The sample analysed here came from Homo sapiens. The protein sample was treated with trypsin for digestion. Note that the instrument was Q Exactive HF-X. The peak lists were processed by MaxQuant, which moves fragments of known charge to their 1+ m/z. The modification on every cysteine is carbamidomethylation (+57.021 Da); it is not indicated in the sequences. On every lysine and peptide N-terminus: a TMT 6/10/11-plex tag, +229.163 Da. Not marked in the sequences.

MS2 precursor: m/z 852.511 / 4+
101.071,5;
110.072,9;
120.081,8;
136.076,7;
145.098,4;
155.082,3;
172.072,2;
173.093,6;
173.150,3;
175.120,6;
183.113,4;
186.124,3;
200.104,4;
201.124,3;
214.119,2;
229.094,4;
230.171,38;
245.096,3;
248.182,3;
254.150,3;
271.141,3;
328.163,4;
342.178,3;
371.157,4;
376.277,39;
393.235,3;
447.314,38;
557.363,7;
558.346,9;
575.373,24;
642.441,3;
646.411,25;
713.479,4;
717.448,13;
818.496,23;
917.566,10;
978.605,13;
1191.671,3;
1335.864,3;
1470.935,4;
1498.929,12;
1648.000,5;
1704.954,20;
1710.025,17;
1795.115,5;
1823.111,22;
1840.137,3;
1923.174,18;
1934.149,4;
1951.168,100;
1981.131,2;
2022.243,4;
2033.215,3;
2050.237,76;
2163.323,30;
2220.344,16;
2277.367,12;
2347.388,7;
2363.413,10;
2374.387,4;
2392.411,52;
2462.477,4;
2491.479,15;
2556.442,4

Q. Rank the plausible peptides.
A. YIKDKYPNLQVIGGNVVTAAQAK
Estimated confidence: firm
Other candidates: none in contention

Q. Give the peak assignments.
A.
  101.071 Imm-Q
  136.076 Imm-Y
  145.098 int. TA-CO
  155.082 int. TA-H2O
  172.072 int. GN
  173.093 int. TA
  183.113 int. VT-H2O
  186.124 int. NV-CO
  200.104 int. AQ
  201.124 int. VT
  214.119 int. NV
  229.094 int. GGN
  230.171 cleaved tag
  271.141 int. GNV
  328.163 int. GGNV
  342.178 int. IGGN
  376.277 y1
  393.235 b1
  447.314 y2
  557.363 y3-H2O
  558.346 y3-NH3
  575.373 y3
  646.411 y4
  717.448 y5
  818.496 y6
  917.566 y7
  978.605 b4
  1335.864 b5
  1470.935 a6
  1498.929 b6
  1710.025 b8
  1795.115 a9
  1823.111 b9
  1923.174 a10
  1934.149 b10-NH3
  1951.168 b10
  2022.243 a11
  2033.215 b11-NH3
  2050.237 b11
  2163.323 b12
  2220.344 b13
  2277.367 b14
  2374.387 b15-NH3